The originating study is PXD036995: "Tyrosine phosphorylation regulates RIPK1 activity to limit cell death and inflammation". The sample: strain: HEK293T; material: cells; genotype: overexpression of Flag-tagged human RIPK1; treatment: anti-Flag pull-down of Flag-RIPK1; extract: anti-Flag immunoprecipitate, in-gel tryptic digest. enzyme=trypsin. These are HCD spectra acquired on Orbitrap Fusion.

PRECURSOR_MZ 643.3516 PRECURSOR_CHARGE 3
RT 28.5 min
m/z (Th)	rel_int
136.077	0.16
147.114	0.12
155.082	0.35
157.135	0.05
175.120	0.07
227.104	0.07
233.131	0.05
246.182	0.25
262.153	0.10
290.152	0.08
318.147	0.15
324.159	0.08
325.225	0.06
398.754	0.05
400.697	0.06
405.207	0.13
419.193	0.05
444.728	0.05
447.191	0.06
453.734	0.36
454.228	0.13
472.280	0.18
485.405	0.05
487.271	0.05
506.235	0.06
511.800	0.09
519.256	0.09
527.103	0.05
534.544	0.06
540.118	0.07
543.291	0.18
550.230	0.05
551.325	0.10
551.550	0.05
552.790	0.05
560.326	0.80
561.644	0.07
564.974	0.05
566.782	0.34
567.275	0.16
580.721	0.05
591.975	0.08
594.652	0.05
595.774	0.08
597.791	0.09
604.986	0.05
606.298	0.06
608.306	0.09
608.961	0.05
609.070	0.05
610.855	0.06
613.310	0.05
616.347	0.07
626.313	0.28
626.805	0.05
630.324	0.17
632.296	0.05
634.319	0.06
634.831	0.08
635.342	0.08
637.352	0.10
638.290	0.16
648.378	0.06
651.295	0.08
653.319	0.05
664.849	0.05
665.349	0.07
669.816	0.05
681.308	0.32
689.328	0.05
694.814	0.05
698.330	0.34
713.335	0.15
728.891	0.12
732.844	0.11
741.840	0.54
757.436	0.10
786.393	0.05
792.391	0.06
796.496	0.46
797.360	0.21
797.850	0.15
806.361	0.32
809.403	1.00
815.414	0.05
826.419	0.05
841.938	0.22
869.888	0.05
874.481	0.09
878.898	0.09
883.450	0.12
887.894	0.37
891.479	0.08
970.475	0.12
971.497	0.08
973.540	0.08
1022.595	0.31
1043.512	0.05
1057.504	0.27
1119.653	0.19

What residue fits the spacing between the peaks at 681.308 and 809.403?
The gap is 128.095, which matches lysine (K), residue mass 128.095.

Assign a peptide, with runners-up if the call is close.
  GRHNSEKPPEPVKPEVK | confident

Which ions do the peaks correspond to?
y1+ at 147.114, y2+ at 246.182, y4+ at 472.280, y7+ at 796.496, y7++ at 398.754, y9+ at 1022.595, y9++ at 511.800, y10+ at 1119.653, y10++ at 560.326, b6+ at 681.308, b7+ at 809.403, b7++ at 405.207, b8++ at 453.734, b10++ at 566.782, b12++ at 664.849, b13++ at 728.891, b15++ at 841.938, b16++ at 891.479, y10-H2O++ at 551.325, b8-H2O++ at 444.728, b11-H2O++ at 606.298, a6+ at 653.319, p-H2O+++ at 637.352, internal PE at 227.104, internal PPE at 324.159, internal PVK at 325.225, internal PPEPVK at 648.378, b12++ M+1 at 665.349
Probably co-isolated: GPYESGSGHSSGLGHQESR/3 at m/z 643.62, with b2+ at 155.082, y1+ at 175.120, y2+ at 262.153, b3+ at 318.147, b4+ at 447.191, y4+ at 519.256, y6+ at 713.335, y7+ at 826.419, y9+ at 970.475, y10+ at 1057.504